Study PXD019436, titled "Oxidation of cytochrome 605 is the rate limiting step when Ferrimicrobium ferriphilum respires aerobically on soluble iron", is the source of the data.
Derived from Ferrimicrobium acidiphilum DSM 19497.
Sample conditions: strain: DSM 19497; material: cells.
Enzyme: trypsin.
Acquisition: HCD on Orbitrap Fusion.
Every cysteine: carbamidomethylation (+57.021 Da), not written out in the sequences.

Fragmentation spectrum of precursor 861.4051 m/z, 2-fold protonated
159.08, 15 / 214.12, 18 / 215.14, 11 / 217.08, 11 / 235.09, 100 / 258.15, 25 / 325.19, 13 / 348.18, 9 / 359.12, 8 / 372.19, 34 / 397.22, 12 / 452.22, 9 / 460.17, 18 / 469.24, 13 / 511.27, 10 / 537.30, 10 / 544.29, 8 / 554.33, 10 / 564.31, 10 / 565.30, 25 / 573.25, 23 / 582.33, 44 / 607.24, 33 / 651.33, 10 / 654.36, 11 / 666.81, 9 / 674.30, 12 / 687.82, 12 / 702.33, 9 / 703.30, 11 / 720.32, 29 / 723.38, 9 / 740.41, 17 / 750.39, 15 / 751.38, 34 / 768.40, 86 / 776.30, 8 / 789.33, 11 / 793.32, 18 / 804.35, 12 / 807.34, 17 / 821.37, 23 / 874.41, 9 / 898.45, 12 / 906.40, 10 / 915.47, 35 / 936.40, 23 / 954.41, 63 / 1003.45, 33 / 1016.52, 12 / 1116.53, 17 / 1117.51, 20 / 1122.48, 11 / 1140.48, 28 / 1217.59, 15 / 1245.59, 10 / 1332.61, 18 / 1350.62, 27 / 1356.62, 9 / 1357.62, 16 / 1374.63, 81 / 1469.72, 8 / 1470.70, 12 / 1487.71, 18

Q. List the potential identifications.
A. SAVNPLWFTDNELTD 99%

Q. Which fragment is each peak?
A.
* 235.09 = y2
* 348.18 = y3
* 807.34 = y7
* 954.41 = y8
* 1140.48 = y9
* 1350.62 = y11
* 159.08 = b2
* 258.15 = b3
* 372.19 = b4
* 469.24 = b5
* 582.33 = b6
* 768.40 = b7
* 915.47 = b8
* 1016.52 = b9
* 1245.59 = b11
* 1374.63 = b12
* 1487.71 = b13
* 217.08 = y2-H2O
* 573.25 = y5-H2O
* 789.33 = y7-H2O
* 936.40 = y8-H2O
* 1122.48 = y9-H2O
* 1332.61 = y11-H2O
* 452.22 = b5-NH3
* 564.31 = b6-H2O
* 565.30 = b6-NH3
* 750.39 = b7-H2O
* 751.38 = b7-NH3
* 898.45 = b8-NH3
* 1356.62 = b12-H2O
* 1357.62 = b12-NH3
* 1469.72 = b13-H2O
* 1470.70 = b13-NH3
* 554.33 = a6
* 740.41 = a7
* 1217.59 = a11
* 214.12 = int(VN)
* 215.14 = int(LT)
* 325.19 = int(NPL)
* 359.12 = int(DNE)
* 397.22 = int(PLW)
* 460.17 = int(TDNE)
* 511.27 = int(NPLW)
* 544.29 = int(PLWF)